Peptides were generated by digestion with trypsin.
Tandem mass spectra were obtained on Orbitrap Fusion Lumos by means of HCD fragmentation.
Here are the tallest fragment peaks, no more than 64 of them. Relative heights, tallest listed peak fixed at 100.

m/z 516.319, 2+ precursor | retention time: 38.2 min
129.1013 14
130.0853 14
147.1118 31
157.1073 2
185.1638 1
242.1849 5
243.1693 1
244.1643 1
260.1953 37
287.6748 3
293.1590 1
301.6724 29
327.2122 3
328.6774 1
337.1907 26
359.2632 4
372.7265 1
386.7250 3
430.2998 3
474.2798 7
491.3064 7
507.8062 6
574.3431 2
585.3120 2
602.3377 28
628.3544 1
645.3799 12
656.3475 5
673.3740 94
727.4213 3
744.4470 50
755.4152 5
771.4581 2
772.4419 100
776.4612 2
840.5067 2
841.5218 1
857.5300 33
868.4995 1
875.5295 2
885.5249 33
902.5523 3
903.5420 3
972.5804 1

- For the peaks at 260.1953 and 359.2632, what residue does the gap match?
  The gap equals 99.0679 and corresponds to valine (V), which has a residue mass of 99.0684.

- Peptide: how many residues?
  Residue count: 9.

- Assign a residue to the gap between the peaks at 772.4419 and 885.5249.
  A difference of 113.0830 is observed; it matches leucine or isoleucine (L/I), residue mass 113.0841.

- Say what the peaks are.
  - 129.1013: y1-H2O
- 130.0853: y1-NH3
- 147.1118: y1
- 242.1849: y2-H2O
- 243.1693: y2-NH3
- 260.1953: y2
- 293.1590: b5-NH3²⁺
- 301.6724: b5²⁺
- 327.2122: b3
- 328.6774: b6-NH3²⁺
- 337.1907: b6²⁺
- 359.2632: y3
- 386.7250: b7²⁺
- 430.2998: y4
- 474.2798: b4
- 507.8062: p-NH3²⁺
- 574.3431: a5
- 585.3120: b5-NH3
- 602.3377: b5
- 645.3799: a6
- 656.3475: b6-NH3
- 673.3740: b6
- 744.4470: a7
- 755.4152: b7-NH3
- 772.4419: b7
- 776.4612: y7
- 857.5300: a8
- 868.4995: b8-NH3
- 875.5295: y8
- 885.5249: b8

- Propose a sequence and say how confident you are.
  1. RVAFQAVIK (high)

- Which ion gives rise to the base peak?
  Identity of m/z 772.4419: b7 - the first 7 residues (RVAFQAV), charge 1+.

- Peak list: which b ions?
  b3, b4, b5, b6, b7 and b8.